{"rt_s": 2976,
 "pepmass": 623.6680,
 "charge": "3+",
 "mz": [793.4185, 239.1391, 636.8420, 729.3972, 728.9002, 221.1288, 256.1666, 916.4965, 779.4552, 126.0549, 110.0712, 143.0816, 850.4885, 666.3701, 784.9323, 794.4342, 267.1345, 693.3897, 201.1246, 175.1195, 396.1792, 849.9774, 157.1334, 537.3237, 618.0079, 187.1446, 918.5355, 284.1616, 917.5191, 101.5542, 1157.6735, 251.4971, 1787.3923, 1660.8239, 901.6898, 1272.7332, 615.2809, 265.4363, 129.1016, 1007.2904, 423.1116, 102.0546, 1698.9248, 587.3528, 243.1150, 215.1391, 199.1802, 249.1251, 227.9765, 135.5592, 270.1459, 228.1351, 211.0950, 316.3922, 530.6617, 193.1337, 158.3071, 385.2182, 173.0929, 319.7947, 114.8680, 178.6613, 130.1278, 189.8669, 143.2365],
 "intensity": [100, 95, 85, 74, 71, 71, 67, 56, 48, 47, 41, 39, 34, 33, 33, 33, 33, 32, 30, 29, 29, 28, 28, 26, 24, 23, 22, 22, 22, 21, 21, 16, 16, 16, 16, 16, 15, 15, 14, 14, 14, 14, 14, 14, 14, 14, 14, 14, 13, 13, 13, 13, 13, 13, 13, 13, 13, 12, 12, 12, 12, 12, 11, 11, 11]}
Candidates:
1. (+42.01)-QLEAIDQLHLEYAKR (99%)
Bond coverage: 10 of 14
Taxon: Homo sapiens
Neutral mass: 1867.982 Da
Peak identities: Imm-E (102.0546), Imm-H (110.0712), a1 (143.0816), y1 (175.1195), a2 (256.1666), b2-NH3 (267.1345), b2 (284.1616), b3-NH3 (396.1792), y4 (537.3237), y10++ (636.8420), y5 (666.3701), y11++ (693.3897), y12++ (728.9002), y12++ iso1 (729.3972), y6 (779.4552), y13++ (793.4185), y14++ (849.9774), y7 (916.4965), y14 (1698.9248)

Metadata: The sample derives from Homo sapiens. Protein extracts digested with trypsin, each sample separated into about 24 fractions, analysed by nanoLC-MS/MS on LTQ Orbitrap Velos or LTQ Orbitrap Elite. Digestion was done with trypsin. The experiment used HCD for fragmentation.